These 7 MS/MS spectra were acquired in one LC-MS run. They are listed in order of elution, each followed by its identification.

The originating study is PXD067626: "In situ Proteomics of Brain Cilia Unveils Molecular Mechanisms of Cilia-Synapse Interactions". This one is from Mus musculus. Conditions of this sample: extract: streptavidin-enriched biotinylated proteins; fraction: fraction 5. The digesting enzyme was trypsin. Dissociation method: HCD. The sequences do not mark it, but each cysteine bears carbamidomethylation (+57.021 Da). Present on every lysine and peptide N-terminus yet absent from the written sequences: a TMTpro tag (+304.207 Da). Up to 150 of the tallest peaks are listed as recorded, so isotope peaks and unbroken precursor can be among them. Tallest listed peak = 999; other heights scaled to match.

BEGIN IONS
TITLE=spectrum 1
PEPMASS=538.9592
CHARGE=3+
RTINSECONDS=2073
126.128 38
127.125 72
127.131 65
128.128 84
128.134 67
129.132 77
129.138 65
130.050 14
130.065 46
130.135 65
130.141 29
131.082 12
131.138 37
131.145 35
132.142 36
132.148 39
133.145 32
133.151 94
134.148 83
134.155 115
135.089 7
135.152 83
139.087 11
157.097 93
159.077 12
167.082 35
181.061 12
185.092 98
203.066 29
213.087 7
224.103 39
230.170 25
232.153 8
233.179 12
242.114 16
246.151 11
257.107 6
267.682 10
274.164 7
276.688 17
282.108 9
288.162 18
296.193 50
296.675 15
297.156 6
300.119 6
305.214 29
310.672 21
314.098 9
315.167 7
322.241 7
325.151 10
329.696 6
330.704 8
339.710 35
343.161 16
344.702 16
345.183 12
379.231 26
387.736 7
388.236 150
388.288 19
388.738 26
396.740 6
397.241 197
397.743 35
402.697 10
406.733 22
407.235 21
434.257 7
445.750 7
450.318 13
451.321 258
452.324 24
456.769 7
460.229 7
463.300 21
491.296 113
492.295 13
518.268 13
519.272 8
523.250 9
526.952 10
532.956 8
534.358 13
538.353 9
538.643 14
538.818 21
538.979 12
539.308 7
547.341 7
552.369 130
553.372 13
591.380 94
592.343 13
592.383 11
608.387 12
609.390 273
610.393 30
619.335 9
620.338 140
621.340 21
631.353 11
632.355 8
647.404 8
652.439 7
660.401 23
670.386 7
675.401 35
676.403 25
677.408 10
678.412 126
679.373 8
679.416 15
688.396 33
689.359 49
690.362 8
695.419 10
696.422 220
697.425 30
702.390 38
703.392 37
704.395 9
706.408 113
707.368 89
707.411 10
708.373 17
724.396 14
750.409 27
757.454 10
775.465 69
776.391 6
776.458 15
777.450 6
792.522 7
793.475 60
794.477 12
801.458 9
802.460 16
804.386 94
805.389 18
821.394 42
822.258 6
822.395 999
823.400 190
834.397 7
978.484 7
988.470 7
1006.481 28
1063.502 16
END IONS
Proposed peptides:
  WESDPSGTK, very strong
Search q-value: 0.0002
Assigned peaks:
tag reporter	126.13
tag reporter	127.13
tag reporter	127.13
tag reporter	128.13
tag reporter	128.13
tag reporter	129.13
tag reporter	129.14
tag reporter	130.14
tag reporter	130.14
internal GT-CO	131.08
tag reporter	131.14
tag reporter	131.15
tag reporter	132.14
tag reporter	132.15
tag reporter	133.15
tag reporter	133.15
tag reporter	134.15
tag reporter	134.16
tag reporter	135.15
internal PS-CO	157.10
internal GT	159.08
internal PS-H2O	167.08
internal PS	185.09
internal SD	203.07
internal DP	213.09
internal PSG-H2O	224.10
internal PSG	242.11
y2-H2O^2+	267.68
y2^2+	276.69
internal SDP-H2O	282.11
y3-H2O^2+	296.19
internal SDP	300.12
whole tag	305.21
y4-H2O^2+	339.71
internal PSGT	343.16
y5-H2O^2+	388.24
y5-H2O^2+ iso1	388.74
y5^2+	397.24
y5^2+ iso1	397.74
y6-H2O^2+	445.75
y1	451.32
y1 iso1	452.32
a1	463.30
b1	491.30
b1 iso1	492.30
prec-H2O^3+	532.96
y2-H2O	534.36
y2	552.37
y2 iso1	553.37
y3-H2O	591.38
a2	592.34
y3-H2O iso1	592.38
y3	609.39
y3 iso1	610.39
b2	620.34
b2 iso1	621.34
y4-H2O	678.41
a3	679.37
y4-H2O iso1	679.42
b3-H2O	689.36
b3-H2O iso1	690.36
y4	696.42
y4 iso1	697.43
b3	707.37
b3 iso1	708.37
y5-H2O	775.47
y5	793.48
y5 iso1	794.48
b4-H2O	804.39
b4-H2O iso1	805.39
b4	822.40
b4 iso1	823.40
a6	978.48
b6-H2O	988.47
b6	1006.48
b7	1063.50

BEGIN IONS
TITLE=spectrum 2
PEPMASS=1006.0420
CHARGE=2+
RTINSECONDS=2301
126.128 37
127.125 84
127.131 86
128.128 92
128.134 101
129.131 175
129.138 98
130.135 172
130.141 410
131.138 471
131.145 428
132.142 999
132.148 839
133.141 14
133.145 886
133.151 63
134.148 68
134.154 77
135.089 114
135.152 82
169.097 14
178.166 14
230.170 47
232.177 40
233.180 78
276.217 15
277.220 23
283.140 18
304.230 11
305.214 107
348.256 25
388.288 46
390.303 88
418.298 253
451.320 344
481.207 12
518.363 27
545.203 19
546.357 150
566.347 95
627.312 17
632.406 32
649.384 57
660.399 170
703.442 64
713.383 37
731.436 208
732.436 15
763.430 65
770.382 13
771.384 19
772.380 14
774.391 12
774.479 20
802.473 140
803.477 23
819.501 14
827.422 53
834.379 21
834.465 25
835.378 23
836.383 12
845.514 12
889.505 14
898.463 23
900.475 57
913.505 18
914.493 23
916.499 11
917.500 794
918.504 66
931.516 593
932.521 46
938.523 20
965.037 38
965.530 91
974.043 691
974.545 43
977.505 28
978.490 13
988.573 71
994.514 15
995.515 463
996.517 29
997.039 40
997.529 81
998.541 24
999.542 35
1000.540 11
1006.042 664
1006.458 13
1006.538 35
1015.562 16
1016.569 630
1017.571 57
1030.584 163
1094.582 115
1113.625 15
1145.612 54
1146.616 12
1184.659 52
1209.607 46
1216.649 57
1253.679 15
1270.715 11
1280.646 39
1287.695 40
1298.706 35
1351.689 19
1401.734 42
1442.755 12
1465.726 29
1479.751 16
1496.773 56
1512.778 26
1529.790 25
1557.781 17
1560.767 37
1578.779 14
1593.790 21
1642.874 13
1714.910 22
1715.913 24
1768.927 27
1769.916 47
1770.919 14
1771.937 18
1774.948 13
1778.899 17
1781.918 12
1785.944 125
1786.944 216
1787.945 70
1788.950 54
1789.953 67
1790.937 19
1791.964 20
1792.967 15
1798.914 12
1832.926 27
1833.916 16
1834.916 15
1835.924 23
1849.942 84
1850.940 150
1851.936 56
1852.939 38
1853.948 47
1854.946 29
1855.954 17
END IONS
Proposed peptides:
  LQNAADVPANM[Oxidation]DK, very strong
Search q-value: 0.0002
Assigned peaks:
tag reporter	126.13
tag reporter	127.13
tag reporter	127.13
tag reporter	128.13
tag reporter	128.13
tag reporter	129.13
tag reporter	129.14
tag reporter	130.14
tag reporter	130.14
tag reporter	131.14
tag reporter	131.15
tag reporter	132.14
tag reporter	132.15
tag reporter	133.14
tag reporter	133.15
tag reporter	133.15
tag reporter	134.15
tag reporter	134.15
tag reporter	135.15
internal PA	169.10
internal PAN	283.14
whole tag	305.21
a1	390.30
b1	418.30
y1	451.32
a2	518.36
internal PANM[Oxidation]D	545.20
b2	546.36
y2	566.35
a3	632.41
y3-CH4SO	649.38
b3	660.40
a4	703.44
y3	713.38
b4	731.44
b4 iso1	732.44
y4-CH4SO	763.43
a5	774.48
b5	802.47
b5 iso1	803.48
y4	827.42
y5-CH4SO	834.47
a6	889.51
y5	898.46
b6-NH3	900.48
b6	917.50
b6 iso1	918.50
y6-CH4SO	931.52
y6-CH4SO iso1	932.52
prec-CH4SO^2+	974.04
prec-CH4SO^2+ iso1	974.55
y6-H2O	977.51
y6-NH3	978.49
a7	988.57
y6	995.52
y6 iso1	996.52
prec-H2O^2+	997.04
prec-NH3^2+	997.53
b7-NH3	999.54
b7-NH3 iso1	1000.54
prec^2+	1006.04
prec^2+ iso1	1006.54
b7	1016.57
b7 iso1	1017.57
y7-CH4SO	1030.58
y7	1094.58
b8	1113.63
y8-CH4SO	1145.61
y8-CH4SO iso1	1146.62
b9	1184.66
y8	1209.61
y9-CH4SO	1216.65
a10	1270.72
y9	1280.65
b10	1298.71
y10	1351.69
y11-CH4SO	1401.73
y11	1465.73
b12-CH4SO	1496.77
y12-CH4SO	1529.79
b12	1560.77
y12	1593.79

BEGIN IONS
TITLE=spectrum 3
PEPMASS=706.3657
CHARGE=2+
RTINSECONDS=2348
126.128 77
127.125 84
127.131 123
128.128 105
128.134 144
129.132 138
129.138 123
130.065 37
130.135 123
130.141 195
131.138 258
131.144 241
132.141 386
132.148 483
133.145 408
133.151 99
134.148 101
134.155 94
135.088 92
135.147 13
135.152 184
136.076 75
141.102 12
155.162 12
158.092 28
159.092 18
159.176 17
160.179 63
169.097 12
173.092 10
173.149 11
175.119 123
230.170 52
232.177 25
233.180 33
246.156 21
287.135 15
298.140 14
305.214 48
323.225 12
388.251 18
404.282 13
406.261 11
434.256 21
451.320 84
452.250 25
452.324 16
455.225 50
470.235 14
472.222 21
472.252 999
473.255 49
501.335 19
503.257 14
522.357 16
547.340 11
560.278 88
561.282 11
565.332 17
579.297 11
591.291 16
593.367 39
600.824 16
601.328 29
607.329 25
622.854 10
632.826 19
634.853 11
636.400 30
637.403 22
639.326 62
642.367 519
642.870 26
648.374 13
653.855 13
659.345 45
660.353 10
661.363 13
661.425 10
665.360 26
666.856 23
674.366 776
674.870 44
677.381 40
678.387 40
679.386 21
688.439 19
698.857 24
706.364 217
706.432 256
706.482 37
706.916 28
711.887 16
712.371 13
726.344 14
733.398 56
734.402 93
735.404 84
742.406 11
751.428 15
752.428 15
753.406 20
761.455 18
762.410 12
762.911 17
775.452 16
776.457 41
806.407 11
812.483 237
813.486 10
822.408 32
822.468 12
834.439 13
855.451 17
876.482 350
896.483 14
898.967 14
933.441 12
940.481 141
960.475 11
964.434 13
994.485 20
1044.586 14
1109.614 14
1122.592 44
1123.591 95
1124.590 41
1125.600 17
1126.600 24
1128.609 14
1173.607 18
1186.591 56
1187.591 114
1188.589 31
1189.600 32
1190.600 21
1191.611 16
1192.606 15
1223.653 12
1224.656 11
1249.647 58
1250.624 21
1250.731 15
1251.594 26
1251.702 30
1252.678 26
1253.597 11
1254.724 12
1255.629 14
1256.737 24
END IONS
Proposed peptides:
  M[Oxidation]LM[Oxidation]LDPAER, strong
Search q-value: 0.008
Assigned peaks:
tag reporter	126.13
tag reporter	127.13
tag reporter	127.13
tag reporter	128.13
tag reporter	128.13
tag reporter	129.13
tag reporter	129.14
tag reporter	130.14
tag reporter	130.14
tag reporter	131.14
tag reporter	131.14
tag reporter	132.14
tag reporter	132.15
tag reporter	133.15
tag reporter	133.15
tag reporter	134.15
tag reporter	134.16
tag reporter	135.15
tag reporter	135.15
y1-NH3	158.09
y1	175.12
y2-NH3	287.14
internal PAE	298.14
whole tag	305.21
b1	452.25
y4-NH3	455.23
y4	472.25
y4 iso1	473.26
b2-CH4SO	501.34
b2	565.33
b3-CH4SO	648.37
prec-CH4SO^2+	674.37
prec-CH4SO^2+ iso1	674.87
prec^2+	706.36
b3	712.37
b4-CH4SO	761.46
b5-CH4SO	876.48
y8-CH4SO	896.48
b5	940.48
y8	960.48
b8-CH4SO	1173.61

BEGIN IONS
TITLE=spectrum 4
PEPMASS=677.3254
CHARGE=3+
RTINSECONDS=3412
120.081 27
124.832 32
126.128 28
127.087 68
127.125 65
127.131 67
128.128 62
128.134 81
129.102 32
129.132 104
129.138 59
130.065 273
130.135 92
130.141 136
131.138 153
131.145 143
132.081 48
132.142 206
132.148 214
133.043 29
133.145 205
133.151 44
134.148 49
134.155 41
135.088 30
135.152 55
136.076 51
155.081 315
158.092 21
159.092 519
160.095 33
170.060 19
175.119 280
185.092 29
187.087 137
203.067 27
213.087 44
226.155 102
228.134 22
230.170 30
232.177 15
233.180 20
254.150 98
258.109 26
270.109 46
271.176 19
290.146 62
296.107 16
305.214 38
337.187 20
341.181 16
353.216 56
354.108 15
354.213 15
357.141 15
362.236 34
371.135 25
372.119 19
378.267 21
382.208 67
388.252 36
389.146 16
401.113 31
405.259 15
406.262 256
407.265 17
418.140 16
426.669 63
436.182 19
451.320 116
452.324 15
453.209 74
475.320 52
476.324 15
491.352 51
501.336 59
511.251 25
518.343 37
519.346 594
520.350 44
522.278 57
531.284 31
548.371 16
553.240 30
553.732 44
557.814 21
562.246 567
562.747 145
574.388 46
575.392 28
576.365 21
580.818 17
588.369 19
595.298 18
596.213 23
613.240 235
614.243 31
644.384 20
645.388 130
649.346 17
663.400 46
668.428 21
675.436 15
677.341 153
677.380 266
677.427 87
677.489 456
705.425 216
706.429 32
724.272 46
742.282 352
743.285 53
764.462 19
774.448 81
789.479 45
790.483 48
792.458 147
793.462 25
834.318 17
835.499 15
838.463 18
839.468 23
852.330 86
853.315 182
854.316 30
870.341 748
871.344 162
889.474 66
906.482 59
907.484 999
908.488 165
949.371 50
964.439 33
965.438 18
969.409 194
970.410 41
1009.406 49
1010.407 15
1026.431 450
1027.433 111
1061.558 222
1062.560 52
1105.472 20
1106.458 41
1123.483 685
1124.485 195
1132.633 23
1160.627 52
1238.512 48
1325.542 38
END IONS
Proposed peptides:
  TLWSDPGVQECYDR, very strong
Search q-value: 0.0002
Assigned peaks:
tag reporter	126.13
internal PG-CO	127.09
tag reporter	127.13
tag reporter	127.13
tag reporter	128.13
tag reporter	128.13
tag reporter	129.13
tag reporter	129.14
tag reporter	130.14
tag reporter	130.14
tag reporter	131.14
tag reporter	131.15
tag reporter	132.14
tag reporter	132.15
immonium C(cam)	133.04
tag reporter	133.15
tag reporter	133.15
tag reporter	134.15
tag reporter	134.16
tag reporter	135.15
immonium Y	136.08
internal PG	155.08
y1-NH3	158.09
immonium W	159.09
immonium W iso1	160.10
y1	175.12
internal DP-CO	185.09
internal SD	203.07
internal DP	213.09
internal VQ	228.13
internal PGV	254.15
internal QE	258.11
internal DPG	270.11
y2	290.15
whole tag	305.21
internal SDPG	357.14
internal WSD-H2O	371.14
a1	378.27
internal PGVQ	382.21
internal WSD	389.15
b1	406.26
b1 iso1	407.27
internal QEC	418.14
y6-H2O^2+	426.67
y3-NH3	436.18
y3	453.21
a2	491.35
b2-H2O	501.34
internal PGVQE	511.25
b2	519.35
b2 iso1	520.35
y9-H2O^2+	553.24
y9-NH3^2+	553.73
y9^2+	562.25
y9^2+ iso1	562.75
y4-NH3	596.21
y4	613.24
y4 iso1	614.24
b3	705.43
b3 iso1	706.43
y5-H2O	724.27
y5	742.28
y5 iso1	743.29
a4	764.46
b4-H2O	774.45
b4	792.46
b4 iso1	793.46
y6-H2O	852.33
y6-NH3	853.32
y6-NH3 iso1	854.32
y6	870.34
y6 iso1	871.34
b5-H2O	889.47
b5	907.48
b5 iso1	908.49
y7	969.41
y7 iso1	970.41
y8-NH3	1009.41
y8-NH3 iso1	1010.41
y8	1026.43
y8 iso1	1027.43
b7	1061.56
b7 iso1	1062.56
y9-H2O	1105.47
y9-NH3	1106.46
y9	1123.48
y9 iso1	1124.49
a8	1132.63
b8	1160.63
y10	1238.51
y11	1325.54

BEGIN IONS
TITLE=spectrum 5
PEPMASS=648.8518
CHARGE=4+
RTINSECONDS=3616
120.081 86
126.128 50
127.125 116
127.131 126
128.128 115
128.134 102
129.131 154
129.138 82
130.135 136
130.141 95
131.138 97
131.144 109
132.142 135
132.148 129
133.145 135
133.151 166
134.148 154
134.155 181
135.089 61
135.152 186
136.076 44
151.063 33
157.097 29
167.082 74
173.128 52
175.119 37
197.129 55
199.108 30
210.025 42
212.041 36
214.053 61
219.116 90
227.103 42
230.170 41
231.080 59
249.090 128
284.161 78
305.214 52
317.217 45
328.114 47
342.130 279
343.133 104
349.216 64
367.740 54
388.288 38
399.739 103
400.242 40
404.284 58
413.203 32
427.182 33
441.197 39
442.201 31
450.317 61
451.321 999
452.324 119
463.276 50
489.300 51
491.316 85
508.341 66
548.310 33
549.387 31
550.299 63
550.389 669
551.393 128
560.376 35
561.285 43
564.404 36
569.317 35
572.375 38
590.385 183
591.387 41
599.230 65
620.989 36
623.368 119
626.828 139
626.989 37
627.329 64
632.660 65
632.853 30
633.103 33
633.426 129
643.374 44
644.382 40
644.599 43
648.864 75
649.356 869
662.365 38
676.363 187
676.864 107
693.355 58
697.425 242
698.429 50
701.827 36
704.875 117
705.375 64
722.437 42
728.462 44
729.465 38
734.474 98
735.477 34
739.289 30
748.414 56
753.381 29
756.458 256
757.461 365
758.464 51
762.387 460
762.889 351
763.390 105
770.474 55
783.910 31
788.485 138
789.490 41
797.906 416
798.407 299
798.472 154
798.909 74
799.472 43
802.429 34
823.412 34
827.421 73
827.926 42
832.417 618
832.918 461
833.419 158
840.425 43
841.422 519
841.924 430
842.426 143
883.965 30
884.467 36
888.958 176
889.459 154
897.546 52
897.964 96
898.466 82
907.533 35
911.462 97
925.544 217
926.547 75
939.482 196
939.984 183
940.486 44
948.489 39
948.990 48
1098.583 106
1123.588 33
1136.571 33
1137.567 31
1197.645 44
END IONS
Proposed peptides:
  VSVPTHPDDVGDASLTM[Oxidation]VK, very strong
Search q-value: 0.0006
Assigned peaks:
tag reporter	126.13
tag reporter	127.13
tag reporter	127.13
tag reporter	128.13
tag reporter	128.13
tag reporter	129.13
tag reporter	129.14
tag reporter	130.14
tag reporter	130.14
tag reporter	131.14
tag reporter	131.14
tag reporter	132.14
tag reporter	132.15
tag reporter	133.15
tag reporter	133.15
tag reporter	134.15
tag reporter	134.16
tag reporter	135.15
internal VG	157.10
internal VP	197.13
internal PT	199.11
internal TM[Oxidation]-H2O	231.08
internal TM[Oxidation]	249.09
internal SVP	284.16
whole tag	305.21
y3-CH4SO^2+	317.22
internal PDD	328.11
y3^2+	349.22
y4-CH4SO^2+	367.74
y4^2+	399.74
y4^2+ iso1	400.24
b1	404.28
internal PDDV	427.18
y1	451.32
y1 iso1	452.32
b6^2+	463.28
b2	491.32
y2	550.39
y2 iso1	551.39
b8^2+	569.32
b3-H2O	572.38
b3	590.39
b3 iso1	591.39
internal PDDVGD	599.23
b9^2+	626.83
b9^2+ iso1	627.33
prec-CH4SO^4+	632.85
prec-CH4SO^4+ iso1	633.10
y3-CH4SO	633.43
prec-NH3^4+	644.60
y10-NH3^2+	662.37
b10^2+	676.36
b10^2+ iso1	676.86
y3	697.43
y3 iso1	698.43
b11^2+	704.88
b11^2+ iso1	705.38
y4-CH4SO	734.47
y4-CH4SO iso1	735.48
b12-H2O^2+	753.38
b12^2+	762.39
b12^2+ iso1	762.89
b12^2+ iso2	763.39
b5-H2O	770.47
b5	788.49
b5 iso1	789.49
b13^2+	797.91
b13^2+ iso1	798.41
y4	798.47
b13^2+ iso2	798.91
y4 iso1	799.47
b14-H2O^2+	832.42
b14-H2O^2+ iso1	832.92
b14-H2O^2+ iso2	833.42
b14^2+	841.42
b14^2+ iso1	841.92
b14^2+ iso2	842.43
b15-H2O^2+	888.96
b15-H2O^2+ iso1	889.46
a6	897.55
b15^2+	897.96
b15^2+ iso1	898.47
b6-H2O	907.53
b6	925.54
b6 iso1	926.55
b16-H2O^2+	939.48
b16-H2O^2+ iso1	939.98
b16-H2O^2+ iso2	940.49
b16^2+	948.49
b16^2+ iso1	948.99

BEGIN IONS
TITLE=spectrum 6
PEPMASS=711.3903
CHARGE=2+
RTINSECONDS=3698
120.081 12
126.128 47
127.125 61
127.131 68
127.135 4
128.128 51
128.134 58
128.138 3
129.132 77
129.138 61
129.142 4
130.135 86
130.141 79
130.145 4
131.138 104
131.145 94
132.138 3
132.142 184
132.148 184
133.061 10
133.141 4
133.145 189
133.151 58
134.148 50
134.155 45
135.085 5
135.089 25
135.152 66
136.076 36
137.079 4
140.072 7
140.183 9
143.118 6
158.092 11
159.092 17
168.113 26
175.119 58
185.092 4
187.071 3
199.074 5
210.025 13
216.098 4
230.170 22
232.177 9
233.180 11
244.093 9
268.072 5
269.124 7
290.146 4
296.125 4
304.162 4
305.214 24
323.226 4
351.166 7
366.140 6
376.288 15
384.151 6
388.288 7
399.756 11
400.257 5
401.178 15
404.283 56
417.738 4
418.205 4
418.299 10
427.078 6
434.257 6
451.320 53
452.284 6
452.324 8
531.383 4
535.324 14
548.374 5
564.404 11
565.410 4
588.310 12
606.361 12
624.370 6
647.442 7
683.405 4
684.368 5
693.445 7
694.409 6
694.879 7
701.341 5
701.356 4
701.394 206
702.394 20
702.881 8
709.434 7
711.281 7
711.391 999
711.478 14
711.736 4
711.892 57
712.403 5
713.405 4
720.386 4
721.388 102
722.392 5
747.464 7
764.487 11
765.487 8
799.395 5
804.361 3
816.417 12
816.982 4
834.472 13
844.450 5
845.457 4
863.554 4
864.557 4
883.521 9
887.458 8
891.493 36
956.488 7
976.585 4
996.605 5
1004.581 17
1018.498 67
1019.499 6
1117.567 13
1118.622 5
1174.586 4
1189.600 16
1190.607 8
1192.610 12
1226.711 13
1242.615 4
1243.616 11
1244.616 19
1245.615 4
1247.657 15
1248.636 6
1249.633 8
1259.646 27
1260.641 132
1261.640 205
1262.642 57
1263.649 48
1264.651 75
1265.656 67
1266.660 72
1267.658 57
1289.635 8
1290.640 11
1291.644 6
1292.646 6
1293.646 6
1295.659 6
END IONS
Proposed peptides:
  VMADLGLNER, very strong
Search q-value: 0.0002
Assigned peaks:
tag reporter	126.13
tag reporter	127.13
tag reporter	127.13
tag reporter	127.14
tag reporter	128.13
tag reporter	128.13
tag reporter	128.14
tag reporter	129.13
tag reporter	129.14
tag reporter	129.14
tag reporter	130.14
tag reporter	130.14
tag reporter	130.15
tag reporter	131.14
tag reporter	131.15
tag reporter	132.14
tag reporter	132.14
tag reporter	132.15
tag reporter	133.14
tag reporter	133.15
tag reporter	133.15
tag reporter	134.15
tag reporter	134.16
tag reporter	135.15
y1-NH3	158.09
y1	175.12
y2	304.16
whole tag	305.21
a1	376.29
y3-NH3	401.18
b1	404.28
y3	418.21
b2	535.32
y5	588.31
b3	606.36
y6-NH3	684.37
y6	701.39
y6 iso1	702.39
prec-NH3^2+	702.88
prec^2+	711.39
prec^2+ iso1	711.89
b4	721.39
b4 iso1	722.39
y7-NH3	799.40
y7	816.42
b5	834.47
y8	887.46
b6	891.49
a7	976.59
b7	1004.58
y9	1018.50
y9 iso1	1019.50
b8	1118.62
b9	1247.66

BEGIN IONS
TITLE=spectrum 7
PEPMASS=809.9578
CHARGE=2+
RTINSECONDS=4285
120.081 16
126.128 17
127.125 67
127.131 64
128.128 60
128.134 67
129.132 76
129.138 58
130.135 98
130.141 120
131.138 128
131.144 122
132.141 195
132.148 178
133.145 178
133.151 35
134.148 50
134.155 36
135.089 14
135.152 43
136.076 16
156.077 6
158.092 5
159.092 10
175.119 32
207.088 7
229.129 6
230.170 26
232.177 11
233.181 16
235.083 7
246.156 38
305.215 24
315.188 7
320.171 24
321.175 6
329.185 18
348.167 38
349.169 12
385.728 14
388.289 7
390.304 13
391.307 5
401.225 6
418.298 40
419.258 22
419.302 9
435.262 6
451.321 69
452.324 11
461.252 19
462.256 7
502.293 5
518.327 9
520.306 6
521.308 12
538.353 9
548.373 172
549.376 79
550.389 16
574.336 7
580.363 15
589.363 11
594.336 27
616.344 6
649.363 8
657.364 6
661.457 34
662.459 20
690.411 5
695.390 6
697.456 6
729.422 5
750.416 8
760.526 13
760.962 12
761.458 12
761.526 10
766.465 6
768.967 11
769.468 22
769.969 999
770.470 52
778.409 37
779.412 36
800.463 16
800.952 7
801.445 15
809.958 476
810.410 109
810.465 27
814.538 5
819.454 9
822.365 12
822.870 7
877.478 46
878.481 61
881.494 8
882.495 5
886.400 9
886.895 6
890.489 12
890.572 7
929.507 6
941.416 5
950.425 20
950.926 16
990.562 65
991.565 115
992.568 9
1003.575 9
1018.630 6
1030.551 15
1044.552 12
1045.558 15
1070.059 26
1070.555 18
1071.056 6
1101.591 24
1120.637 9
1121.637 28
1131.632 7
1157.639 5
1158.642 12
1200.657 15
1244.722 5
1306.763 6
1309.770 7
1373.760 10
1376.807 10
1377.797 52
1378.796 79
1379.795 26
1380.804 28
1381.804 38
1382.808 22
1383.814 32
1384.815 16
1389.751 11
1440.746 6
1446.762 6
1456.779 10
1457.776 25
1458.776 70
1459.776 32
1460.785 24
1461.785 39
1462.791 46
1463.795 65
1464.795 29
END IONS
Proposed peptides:
  NVATEALGALEAR, strong
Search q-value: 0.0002
Assigned peaks:
tag reporter	126.13
tag reporter	127.13
tag reporter	127.13
tag reporter	128.13
tag reporter	128.13
tag reporter	129.13
tag reporter	129.14
tag reporter	130.14
tag reporter	130.14
tag reporter	131.14
tag reporter	131.14
tag reporter	132.14
tag reporter	132.15
tag reporter	133.15
tag reporter	133.15
tag reporter	134.15
tag reporter	134.16
tag reporter	135.15
y1-NH3	158.09
y1	175.12
y2-NH3	229.13
y2	246.16
whole tag	305.22
b1	419.26
b2	518.33
b3	589.36
y6	616.34
b4	690.41
y7	729.42
y8	800.46
prec-H2O^2+	800.95
prec-NH3^2+	801.45
prec^2+	809.96
prec^2+ iso1	810.47
b5	819.45
b6	890.49
y9	929.51
b7	1003.58
y10	1030.55
y11	1101.59
b9	1131.63
y12	1200.66
b10	1244.72
b11	1373.76